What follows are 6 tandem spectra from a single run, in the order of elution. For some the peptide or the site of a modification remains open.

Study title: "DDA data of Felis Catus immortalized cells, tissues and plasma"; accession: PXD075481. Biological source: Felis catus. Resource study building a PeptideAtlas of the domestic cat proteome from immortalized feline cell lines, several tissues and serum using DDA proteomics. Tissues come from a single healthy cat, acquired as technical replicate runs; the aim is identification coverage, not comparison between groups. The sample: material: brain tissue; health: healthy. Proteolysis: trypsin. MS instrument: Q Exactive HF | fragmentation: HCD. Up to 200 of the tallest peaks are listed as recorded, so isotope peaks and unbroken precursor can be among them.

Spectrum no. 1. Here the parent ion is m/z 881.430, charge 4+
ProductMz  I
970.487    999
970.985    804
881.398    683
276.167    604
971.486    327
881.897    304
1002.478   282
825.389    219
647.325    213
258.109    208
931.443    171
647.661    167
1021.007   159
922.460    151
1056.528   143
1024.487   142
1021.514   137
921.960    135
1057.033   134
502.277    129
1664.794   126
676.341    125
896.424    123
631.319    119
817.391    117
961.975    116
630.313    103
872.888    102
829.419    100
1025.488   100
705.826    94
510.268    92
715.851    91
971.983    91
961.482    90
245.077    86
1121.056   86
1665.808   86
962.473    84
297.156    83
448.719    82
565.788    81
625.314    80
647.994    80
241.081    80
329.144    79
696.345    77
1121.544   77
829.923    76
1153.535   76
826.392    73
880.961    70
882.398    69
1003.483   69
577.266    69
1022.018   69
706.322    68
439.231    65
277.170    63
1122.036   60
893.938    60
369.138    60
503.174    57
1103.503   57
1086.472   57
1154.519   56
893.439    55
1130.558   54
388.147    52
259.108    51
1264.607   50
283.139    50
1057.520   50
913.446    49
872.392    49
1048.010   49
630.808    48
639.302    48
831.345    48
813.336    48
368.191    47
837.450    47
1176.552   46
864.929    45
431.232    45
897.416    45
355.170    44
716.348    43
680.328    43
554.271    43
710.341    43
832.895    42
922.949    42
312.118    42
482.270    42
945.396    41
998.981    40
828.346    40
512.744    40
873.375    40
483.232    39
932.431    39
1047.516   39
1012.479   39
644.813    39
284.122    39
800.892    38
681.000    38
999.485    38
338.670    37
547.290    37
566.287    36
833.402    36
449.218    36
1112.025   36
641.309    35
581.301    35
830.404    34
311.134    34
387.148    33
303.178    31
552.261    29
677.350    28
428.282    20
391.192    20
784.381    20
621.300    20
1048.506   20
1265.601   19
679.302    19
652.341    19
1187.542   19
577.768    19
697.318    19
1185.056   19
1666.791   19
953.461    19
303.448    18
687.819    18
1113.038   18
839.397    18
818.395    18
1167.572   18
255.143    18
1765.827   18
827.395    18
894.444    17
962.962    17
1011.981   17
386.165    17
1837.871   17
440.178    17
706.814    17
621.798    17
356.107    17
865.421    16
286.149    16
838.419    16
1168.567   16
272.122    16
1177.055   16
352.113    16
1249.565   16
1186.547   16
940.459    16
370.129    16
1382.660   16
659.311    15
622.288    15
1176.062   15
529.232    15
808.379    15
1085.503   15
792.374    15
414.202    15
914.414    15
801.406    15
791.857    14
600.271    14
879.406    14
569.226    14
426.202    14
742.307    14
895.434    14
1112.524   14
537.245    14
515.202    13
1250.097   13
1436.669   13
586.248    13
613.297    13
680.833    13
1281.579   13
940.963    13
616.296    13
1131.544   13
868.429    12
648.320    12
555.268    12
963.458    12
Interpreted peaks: 276.167 y2 +TR; 391.192 y3 +D; 547.290 y4 +R; 676.341 y5 +E; 338.670 y5(2+); 1103.503 y10; 552.261 y10(2+); 616.296 y11(2+) +K; 644.813 y12(2+) +G; 680.328 y13(2+) +A; 715.851 y14(2+) +A; 800.892 y16(2+) +GL; 829.419 y17(2+) +G; 864.929 y18(2+) +A; 893.439 y19(2+) +G; 921.960 y20(2+) +G; 970.487 y21(2+) +P; 647.325 y21(3+); 1021.007 y22(2+) +T; 681.000 y22(3+); 1056.528 y23(2+) +A; 1121.056 y24(2+) +E; 1185.056 y25(2+) +Q; 355.170 b3 +WPA; 483.232 b4 +Q; 554.271 b5 +A; 625.314 b6 +A; 696.345 b7 +A; 825.389 b8 +E; 896.424 b9 +A; 1024.487 b10 +Q; 1153.535 b11 +E; 1281.579 b12 +Q; 659.311 y5-NH3; 1085.503 y10-H2O; 1086.472 y10-NH3; 913.446 y20-NH3(2+); 961.482 y21-H2O(2+); 961.975 y21-NH3(2+); 1011.981 y22-H2O(2+); 1012.479 y22-NH3(2+); 1047.516 y23-H2O(2+); 1112.025 y24-H2O(2+); 1176.062 y25-H2O(2+); 1176.552 y25-NH3(2+); 537.245 b5-NH3; 879.406 b9-NH3; 1250.097 b27-NH3(2+); 868.429 a9; 245.077 int. DE; 258.109 int. QE; 272.122 int. AAE; 283.139 int. PGGA; 286.149 int. ER; 297.156 int. PAQ; 311.134 int. EAQ-H2O; 329.144 int. EAQ; 368.191 int. PAQA; 369.138 int. EQE-H2O; 386.165 int. QEQ; 387.148 int. EQE; 439.231 int. PAQAA; 510.268 int. PAQAAA; 277.170 y2 13C; 647.661 y21(3+) 13C; 647.994 y21(3+) 13C2; 677.350 y5 13C; 680.833 y13(2+) 13C; 716.348 y14(2+) 13C; 826.392 b8 13C; 827.395 b8 13C2; 829.923 y17(2+) 13C; 893.938 y19(2+) 13C; 894.444 y19(2+) 13C2; 922.460 y20(2+) 13C; 962.473 y21-NH3(2+) 13C; 970.985 y21(2+) 13C; 971.486 y21(2+) 13C2; 971.983 y21(2+) 13C3; 1021.514 y22(2+) 13C; 1022.018 y22(2+) 13C2; 1025.488 b10 13C; 1048.010 y23-H2O(2+) 13C; 1048.506 y23-H2O(2+) 13C2; 1057.033 y23(2+) 13C; 1112.524 y24-H2O(2+) 13C; 1177.055 y25-NH3(2+) 13C
ID: WPAQAAAEAQEQEATPGGAGGLAAGKPSGADERDTR picked at isotope +1
Probability: 75%
Not ruled out: PWAQAAAEAQEQEATPGGAGGLAAGKPSGADERDTR picked at isotope +1, 25%

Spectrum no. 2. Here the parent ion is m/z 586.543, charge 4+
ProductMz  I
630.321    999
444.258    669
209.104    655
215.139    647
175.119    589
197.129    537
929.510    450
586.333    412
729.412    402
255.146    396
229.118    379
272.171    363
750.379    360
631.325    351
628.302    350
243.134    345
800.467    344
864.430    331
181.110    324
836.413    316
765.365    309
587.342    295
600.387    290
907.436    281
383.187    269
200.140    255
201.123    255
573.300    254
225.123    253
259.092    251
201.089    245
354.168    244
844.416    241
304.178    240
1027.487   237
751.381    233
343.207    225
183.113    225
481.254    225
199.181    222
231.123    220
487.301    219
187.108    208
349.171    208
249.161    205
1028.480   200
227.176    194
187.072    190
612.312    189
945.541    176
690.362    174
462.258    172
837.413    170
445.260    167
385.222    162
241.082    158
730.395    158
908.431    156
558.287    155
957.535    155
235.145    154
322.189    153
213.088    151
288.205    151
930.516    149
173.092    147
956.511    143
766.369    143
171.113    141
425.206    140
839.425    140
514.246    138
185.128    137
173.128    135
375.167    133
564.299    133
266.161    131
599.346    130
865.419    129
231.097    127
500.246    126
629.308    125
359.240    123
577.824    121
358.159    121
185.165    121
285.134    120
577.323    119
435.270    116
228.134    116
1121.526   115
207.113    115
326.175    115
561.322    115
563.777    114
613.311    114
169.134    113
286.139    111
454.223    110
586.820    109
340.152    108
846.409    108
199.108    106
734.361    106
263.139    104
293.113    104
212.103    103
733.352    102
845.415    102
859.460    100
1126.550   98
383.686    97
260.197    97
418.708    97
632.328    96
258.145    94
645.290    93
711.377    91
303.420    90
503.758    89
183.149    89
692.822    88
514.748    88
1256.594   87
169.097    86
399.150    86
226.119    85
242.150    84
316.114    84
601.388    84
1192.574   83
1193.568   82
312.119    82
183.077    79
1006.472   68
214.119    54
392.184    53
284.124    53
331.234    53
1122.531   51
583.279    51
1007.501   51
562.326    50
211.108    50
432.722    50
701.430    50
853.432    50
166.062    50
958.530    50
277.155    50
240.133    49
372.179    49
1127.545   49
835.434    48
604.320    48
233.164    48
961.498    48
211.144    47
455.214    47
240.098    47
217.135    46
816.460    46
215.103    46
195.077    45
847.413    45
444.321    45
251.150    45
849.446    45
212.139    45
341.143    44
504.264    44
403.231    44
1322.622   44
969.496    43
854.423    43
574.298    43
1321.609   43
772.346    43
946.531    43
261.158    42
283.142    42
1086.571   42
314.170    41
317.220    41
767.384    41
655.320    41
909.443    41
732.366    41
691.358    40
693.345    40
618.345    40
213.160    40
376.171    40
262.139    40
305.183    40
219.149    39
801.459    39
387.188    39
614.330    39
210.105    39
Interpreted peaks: 175.119 y1 +R; 272.171 y2 +P; 343.207 y3 +A; 444.258 y4 +T; 573.300 y5 +E; 630.321 y6 +G; 844.416 y8 +DV; 839.425 y15(2+); 266.161 b2 +KH; 864.430 b8; 1027.487 b9 +Y; 514.246 b9(2+); 1126.550 b10 +V; 563.777 b10(2+); 628.302 b11(2+) +E; 692.822 b12(2+) +E; 255.146 y2-NH3; 214.119 y4-NH3(2+); 612.312 y6-H2O; 711.377 y7-H2O; 846.409 b8-H2O; 284.124 int. PDA; 286.139 int. VGE; 340.152 int. VEE-H2O; 354.168 int. EEI-H2O; 358.159 int. VEE; 372.179 int. EEI; 387.188 int. ADSL; 392.184 int. YVE; 399.150 int. PDAD; 445.260 y4 13C; 514.748 b9(2+) 13C; 613.311 y6-H2O 13C; 631.325 y6 13C; 632.328 y6 13C2; 845.415 y8 13C; 847.413 b8-H2O 13C; 1127.545 b10 13C
ID: KHPDADSLYVEEIDVGETAPR picked at isotope +2
Probability: 99%

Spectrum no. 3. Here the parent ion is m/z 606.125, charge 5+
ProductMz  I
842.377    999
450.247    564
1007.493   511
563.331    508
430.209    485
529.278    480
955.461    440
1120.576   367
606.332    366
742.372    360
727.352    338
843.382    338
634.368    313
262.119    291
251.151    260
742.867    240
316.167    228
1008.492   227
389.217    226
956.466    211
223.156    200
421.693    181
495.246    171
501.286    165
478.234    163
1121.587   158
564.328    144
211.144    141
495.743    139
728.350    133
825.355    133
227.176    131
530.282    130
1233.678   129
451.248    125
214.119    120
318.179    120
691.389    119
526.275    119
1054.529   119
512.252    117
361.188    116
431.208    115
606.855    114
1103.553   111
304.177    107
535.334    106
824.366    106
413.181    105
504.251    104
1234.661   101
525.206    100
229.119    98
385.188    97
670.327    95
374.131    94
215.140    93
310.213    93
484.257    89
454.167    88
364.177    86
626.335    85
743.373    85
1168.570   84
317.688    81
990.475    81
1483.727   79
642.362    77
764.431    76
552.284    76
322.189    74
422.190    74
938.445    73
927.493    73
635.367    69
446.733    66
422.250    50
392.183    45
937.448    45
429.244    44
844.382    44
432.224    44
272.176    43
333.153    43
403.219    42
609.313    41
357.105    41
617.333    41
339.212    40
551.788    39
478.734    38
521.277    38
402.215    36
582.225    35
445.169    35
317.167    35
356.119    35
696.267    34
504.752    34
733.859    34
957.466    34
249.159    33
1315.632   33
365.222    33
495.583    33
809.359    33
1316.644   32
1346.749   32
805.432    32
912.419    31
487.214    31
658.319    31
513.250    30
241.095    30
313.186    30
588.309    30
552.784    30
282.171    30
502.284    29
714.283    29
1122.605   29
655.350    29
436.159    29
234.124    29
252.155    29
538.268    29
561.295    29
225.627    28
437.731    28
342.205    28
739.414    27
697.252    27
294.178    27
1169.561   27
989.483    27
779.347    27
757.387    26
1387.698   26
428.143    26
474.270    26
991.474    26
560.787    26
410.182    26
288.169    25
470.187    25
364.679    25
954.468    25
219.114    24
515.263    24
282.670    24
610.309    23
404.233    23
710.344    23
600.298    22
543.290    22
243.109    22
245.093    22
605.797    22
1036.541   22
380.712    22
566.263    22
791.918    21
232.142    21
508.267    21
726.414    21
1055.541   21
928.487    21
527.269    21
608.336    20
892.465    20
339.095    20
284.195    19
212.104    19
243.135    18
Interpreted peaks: 318.179 y3 +GNK; 389.217 y4 +A; 526.275 y5 +H; 670.327 y7 +GS; 727.352 y8 +G; 364.177 y8(2+); 842.377 y9 +N[Deamidated]; 421.693 y9(2+); 955.461 y10 +I; 478.234 y10(2+); 1054.529 y11 +V; 1168.570 y12 +N; 1315.632 y13 +F; 658.319 y13(2+); 1483.727 y15 +PA; 742.372 y15(2+); 495.246 y15(3+); 251.151 b2 +HI; 322.189 b3 +A; 450.247 b4 +Q; 225.627 b4(2+); 563.331 b5 +L; 282.171 b5(2+); 634.368 b6 +A; 317.688 b6(2+); 691.389 b7 +G; 805.432 b8 +N; 403.219 b8(2+); 892.465 b9 +S; 446.733 b9(2+); 1007.493 b10 +D; 504.251 b10(2+); 1120.576 b11 +L; 560.787 b11(2+); 617.333 b12(2+) +I; 1346.749 b13 +L; 824.366 y9-H2O; 825.355 y9-NH3; 413.181 y9-NH3(2+); 937.448 y10-H2O; 938.445 y10-NH3; 733.859 y15-NH3(2+); 304.177 b3-H2O; 437.731 b9-H2O(2+); 989.483 b10-H2O; 990.475 b10-NH3; 1103.553 b11-NH3; 551.788 b11-H2O(2+); 552.284 b11-NH3(2+); 608.336 b12-H2O(2+); 223.156 a2; 422.250 a4; 535.334 a5; 211.144 int. LP; 214.119 int. NV; 219.114 int. AF; 227.176 int. LI; 229.119 int. DL; 234.124 int. FN-CO; 243.109 int. AGN; 262.119 int. FN; 310.213 int. LPV; 313.186 int. IAQ; 316.167 int. PAF; 342.205 int. DLI; 361.188 int. FNV; 365.222 int. PVPA; 374.131 int. GNSD; 430.209 int. PAFN; 432.224 int. AFNV; 474.270 int. FNVI; 529.278 int. PAFNV; 626.335 int. PVPAFN; 642.362 int. PAFNVI; 252.155 b2 13C; 282.670 b5(2+) 13C; 317.167 int. PAF 13C; 364.679 y8(2+) 13C; 422.190 y9(2+) 13C; 451.248 b4 13C; 478.734 y10(2+) 13C; 495.583 y15(3+) 13C; 504.752 b10(2+) 13C; 530.282 int. PAFNV 13C; 552.784 b11-NH3(2+) 13C; 635.367 b6 13C; 728.350 y8 13C; 742.867 y15(2+) 13C; 743.373 y15(2+) 13C2; 843.382 y9 13C; 844.382 y9 13C2; 956.466 y10 13C; 957.466 y10 13C2; 991.474 b10-NH3 13C; 1008.492 b10 13C; 1055.541 y11 13C; 1121.587 b11 13C; 1316.644 y13 13C
ID: HIAQLAGNSDLILPVPAFNVIN[Deamidated]GGSHAGNK picked at isotope +1
Probability: 90%

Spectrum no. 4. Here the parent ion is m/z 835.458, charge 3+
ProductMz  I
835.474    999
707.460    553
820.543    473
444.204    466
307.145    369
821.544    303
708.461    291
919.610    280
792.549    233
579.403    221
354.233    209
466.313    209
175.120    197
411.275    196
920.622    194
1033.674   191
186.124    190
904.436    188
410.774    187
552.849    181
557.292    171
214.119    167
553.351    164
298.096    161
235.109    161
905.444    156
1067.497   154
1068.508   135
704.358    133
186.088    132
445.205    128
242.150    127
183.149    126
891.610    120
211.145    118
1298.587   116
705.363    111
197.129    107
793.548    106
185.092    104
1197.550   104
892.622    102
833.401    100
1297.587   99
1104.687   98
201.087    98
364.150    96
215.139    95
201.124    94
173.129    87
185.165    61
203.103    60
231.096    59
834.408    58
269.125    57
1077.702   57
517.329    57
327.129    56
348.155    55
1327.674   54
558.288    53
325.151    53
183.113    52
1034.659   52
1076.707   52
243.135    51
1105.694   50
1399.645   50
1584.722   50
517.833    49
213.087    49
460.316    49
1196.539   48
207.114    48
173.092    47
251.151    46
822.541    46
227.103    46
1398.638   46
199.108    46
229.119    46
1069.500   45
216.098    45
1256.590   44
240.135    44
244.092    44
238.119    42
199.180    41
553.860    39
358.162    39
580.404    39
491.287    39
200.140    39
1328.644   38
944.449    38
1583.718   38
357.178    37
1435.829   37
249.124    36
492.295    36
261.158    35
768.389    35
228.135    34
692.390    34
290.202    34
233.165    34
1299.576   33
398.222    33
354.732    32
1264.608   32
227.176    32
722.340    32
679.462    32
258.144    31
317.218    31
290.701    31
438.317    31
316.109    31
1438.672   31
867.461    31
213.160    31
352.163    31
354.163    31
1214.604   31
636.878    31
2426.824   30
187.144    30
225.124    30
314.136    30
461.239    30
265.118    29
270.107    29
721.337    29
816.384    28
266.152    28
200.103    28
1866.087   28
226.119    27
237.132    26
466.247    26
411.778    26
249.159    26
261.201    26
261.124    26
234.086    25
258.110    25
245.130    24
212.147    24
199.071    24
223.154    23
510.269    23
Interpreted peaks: 307.145 y2 +C[Carbamidomethyl]K; 444.204 y3 +H; 557.292 y4 +L; 704.358 y5 +F; 833.401 y6 +E; 904.436 y7 +A; 1067.497 y8 +Y; 1196.539 y9 +E; 466.313 b4; 579.403 b5 +L; 290.202 b5(2+); 707.460 b6 +Q; 354.233 b6(2+); 820.543 b7 +L; 410.774 b7(2+); 919.610 b8 +V; 237.132 b2-NH3; 175.120 b3-H2O(2+); 438.317 a4; 679.462 a6; 792.549 a7; 891.610 a8; 173.092 int. AE-CO; 173.129 int. VT-CO; 183.113 int. VT-H2O; 183.149 int. PL-CO; 185.165 int. LV-CO; 200.140 int. KA; 201.087 int. AE; 201.124 int. VT; 207.114 int. YA-CO; 211.145 int. PL; 213.160 int. LV; 223.154 int. LH-CO; 233.165 int. FL-CO; 235.109 int. YA; 242.150 int. LQ; 251.151 int. LH; 261.158 int. FL; 298.096 int. HC[Carbamidomethyl]; 348.155 int. AEF; 364.150 int. AEY; 398.222 int. FLH; 461.239 int. AEFL; 212.147 int. PL 13C; 290.701 b5(2+) 13C; 354.732 b6(2+) 13C; 411.275 b7(2+) 13C; 411.778 b7(2+) 13C2; 445.205 y3 13C; 580.404 b5 13C; 705.363 y5 13C; 708.461 b6 13C; 793.548 a7 13C; 821.544 b7 13C; 822.541 b7 13C2; 834.408 y6 13C; 892.622 a8 13C; 905.444 y7 13C; 1068.508 y8 13C; 1197.550 y9 13C
ID: RPLVLQLVTSKAEYAEFLHC[Carbamidomethyl]K picked at isotope +2
Probability: 99%

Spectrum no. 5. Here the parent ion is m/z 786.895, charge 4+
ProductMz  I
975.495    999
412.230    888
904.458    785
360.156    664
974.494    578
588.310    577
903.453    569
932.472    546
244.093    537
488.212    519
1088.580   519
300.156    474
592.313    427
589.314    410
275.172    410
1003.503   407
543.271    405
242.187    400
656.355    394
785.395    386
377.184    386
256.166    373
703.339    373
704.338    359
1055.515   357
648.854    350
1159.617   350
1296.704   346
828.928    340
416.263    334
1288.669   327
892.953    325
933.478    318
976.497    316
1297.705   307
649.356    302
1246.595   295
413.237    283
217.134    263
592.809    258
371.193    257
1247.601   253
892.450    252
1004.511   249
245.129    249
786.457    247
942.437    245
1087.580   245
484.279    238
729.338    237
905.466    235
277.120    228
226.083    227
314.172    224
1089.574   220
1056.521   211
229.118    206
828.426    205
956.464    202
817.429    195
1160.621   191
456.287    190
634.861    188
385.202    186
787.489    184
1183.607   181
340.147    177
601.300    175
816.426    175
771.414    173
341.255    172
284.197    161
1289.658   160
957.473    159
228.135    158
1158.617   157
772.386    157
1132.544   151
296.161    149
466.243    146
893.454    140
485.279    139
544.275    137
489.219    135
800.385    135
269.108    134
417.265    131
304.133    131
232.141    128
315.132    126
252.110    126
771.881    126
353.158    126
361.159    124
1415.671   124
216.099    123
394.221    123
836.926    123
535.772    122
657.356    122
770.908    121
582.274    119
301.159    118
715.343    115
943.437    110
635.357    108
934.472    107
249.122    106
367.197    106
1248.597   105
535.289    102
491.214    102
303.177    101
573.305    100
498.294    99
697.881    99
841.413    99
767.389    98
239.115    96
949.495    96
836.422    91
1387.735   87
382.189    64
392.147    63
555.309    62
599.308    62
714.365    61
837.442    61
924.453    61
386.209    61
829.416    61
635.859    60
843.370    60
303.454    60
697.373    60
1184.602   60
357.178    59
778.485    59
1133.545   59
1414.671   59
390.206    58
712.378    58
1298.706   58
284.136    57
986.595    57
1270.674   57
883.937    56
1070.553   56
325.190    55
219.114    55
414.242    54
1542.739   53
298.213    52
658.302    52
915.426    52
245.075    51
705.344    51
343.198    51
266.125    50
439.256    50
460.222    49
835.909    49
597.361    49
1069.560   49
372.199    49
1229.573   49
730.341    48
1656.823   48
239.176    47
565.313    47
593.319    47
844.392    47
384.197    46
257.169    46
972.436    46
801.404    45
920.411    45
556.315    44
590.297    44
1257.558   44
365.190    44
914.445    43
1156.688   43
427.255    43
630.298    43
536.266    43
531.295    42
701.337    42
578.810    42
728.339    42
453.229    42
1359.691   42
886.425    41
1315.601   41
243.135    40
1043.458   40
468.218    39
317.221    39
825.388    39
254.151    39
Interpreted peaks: 275.172 y3 +AGK; 412.230 y4 +H; 543.271 y5 +M; 656.355 y6 +L; 932.472 y8 +FE; 1003.503 y9 +A; 1132.544 y10 +E; 1246.595 y11 +N; 1359.691 y12 +I; 701.337 y24(4+); 242.187 b2 +IK; 341.255 b3 +V; 456.287 b4 +D; 1069.560 b9; 535.289 b9(2+); 1183.607 b10 +N; 592.313 b10(2+); 1296.704 b11 +L; 648.854 b11(2+); 697.373 b12(2+) +P; 770.908 b13(2+) +F; 828.426 b14(2+) +D; 892.450 b15(2+) +Q; 1070.553 b18(2+) +INE; 394.221 y4-H2O; 767.389 y7-H2O; 384.197 y7-H2O(2+); 914.445 y8-H2O; 915.426 y8-NH3; 1229.573 y11-NH3; 439.256 b4-NH3; 883.937 b15-NH3(2+); 266.125 int. HAG; 315.132 int. NEA; 325.190 int. NLP; 340.147 int. MHA; 343.198 int. KVD; 353.158 int. THN; 357.178 int. DQI; 360.156 int. PFD; 382.189 int. LMH; 390.206 int. FEL; 392.147 int. DEF; 453.229 int. LMHA; 466.243 int. THNL; 488.212 int. PFDQ; 491.214 int. VDEF; 601.300 int. PFDQI; 715.343 int. PFDQIN; 361.159 int. PFD 13C; 413.237 y4 13C; 414.242 y4 13C2; 489.219 int. PFDQ 13C; 544.275 y5 13C; 592.809 b10(2+) 13C; 649.356 b11(2+) 13C; 657.356 y6 13C; 697.881 b12(2+) 13C; 771.414 b13(2+) 13C; 828.928 b14(2+) 13C; 892.953 b15(2+) 13C; 893.454 b15(2+) 13C2; 933.478 y8 13C; 1004.511 y9 13C; 1133.545 y10 13C; 1184.602 b10 13C; 1247.601 y11 13C; 1248.597 y11 13C2; 1297.705 b11 13C; 1298.706 b11 13C2
ID: IKVDEFVTHNLPFDQINEAFELMHAGK picked at isotope +2
Probability: 65%
Not ruled out: IKVDEFVTHNLPFDQ[Deamidated]INEAFELMHAGK picked at isotope +1, 30%

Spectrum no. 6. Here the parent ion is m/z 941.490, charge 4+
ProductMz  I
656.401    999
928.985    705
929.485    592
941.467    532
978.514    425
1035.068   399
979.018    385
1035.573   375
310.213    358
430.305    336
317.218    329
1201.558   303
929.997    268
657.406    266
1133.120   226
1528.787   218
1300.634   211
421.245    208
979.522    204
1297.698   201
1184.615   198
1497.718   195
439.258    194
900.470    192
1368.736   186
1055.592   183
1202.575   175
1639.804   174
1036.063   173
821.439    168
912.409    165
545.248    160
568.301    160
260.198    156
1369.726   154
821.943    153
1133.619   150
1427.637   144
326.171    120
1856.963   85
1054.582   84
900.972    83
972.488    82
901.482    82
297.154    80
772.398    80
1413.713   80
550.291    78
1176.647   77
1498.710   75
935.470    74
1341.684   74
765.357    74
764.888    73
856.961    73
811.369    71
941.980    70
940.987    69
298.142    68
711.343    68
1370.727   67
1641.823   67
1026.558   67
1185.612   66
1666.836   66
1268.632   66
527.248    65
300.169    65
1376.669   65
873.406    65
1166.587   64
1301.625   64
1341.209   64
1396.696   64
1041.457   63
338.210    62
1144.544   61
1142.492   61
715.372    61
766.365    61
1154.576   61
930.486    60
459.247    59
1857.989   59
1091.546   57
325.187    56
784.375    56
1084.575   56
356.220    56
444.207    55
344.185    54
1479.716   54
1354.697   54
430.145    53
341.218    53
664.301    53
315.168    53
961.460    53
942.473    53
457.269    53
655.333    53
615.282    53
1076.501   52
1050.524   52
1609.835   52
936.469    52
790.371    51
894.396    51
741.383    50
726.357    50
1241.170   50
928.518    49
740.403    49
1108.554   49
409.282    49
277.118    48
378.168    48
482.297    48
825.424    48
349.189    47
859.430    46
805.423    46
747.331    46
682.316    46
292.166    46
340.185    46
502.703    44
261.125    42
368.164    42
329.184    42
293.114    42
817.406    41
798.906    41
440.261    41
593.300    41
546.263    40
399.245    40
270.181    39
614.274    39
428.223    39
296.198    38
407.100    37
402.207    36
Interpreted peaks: 260.198 y2 +LK; 317.218 y3 +G; 430.305 y4 +L; 656.401 y6 +PE; 1055.592 y9 +QRD; 1184.615 y10 +E; 1297.698 y11 +L; 1368.736 y12 +A; 1528.787 y13 +C[Carbamidomethyl]; 764.888 y13(2+); 821.439 y14(2+) +L; 856.961 y15(2+) +A; 900.470 y16(2+) +S; 1856.963 y17 +G; 928.985 y17(2+); 978.514 y18(2+) +V; 1035.068 y19(2+) +I; 1084.575 y20(2+) +V; 1133.120 y21(2+) +P; 1341.209 y25(2+); 356.220 b3 +ELL; 457.269 b4 +T; 1396.696 b12; 1497.718 b13 +T; 1666.836 b30(2+); 1026.558 y19-NH3(2+); 338.210 b3-H2O; 439.258 b4-H2O; 568.301 b5-H2O; 715.372 b6-H2O; 772.398 b7-H2O; 935.470 b8-H2O; 1479.716 b13-H2O; 270.181 int. IVG; 277.118 int. EF; 292.166 int. YK; 297.154 int. KGE-H2O; 310.213 int. PVI; 315.168 int. KGE; 326.171 int. LTE-H2O; 329.184 int. GSAL; 344.185 int. LTE; 349.189 int. GYK; 368.164 int. FGY; 378.168 int. TEF; 409.282 int. PVIV; 440.261 b4-H2O 13C; 657.406 y6 13C; 821.943 y14(2+) 13C; 900.972 y16(2+) 13C; 929.485 y17(2+) 13C; 936.469 b8-H2O 13C; 979.018 y18(2+) 13C; 979.522 y18(2+) 13C2; 1035.573 y19(2+) 13C; 1133.619 y21(2+) 13C; 1185.612 y10 13C; 1498.710 b13 13C
ID: ELLTEFGYKGEETPVIVGSALC[Carbamidomethyl]ALEQRDPELGLK picked at isotope +1
Probability: 99%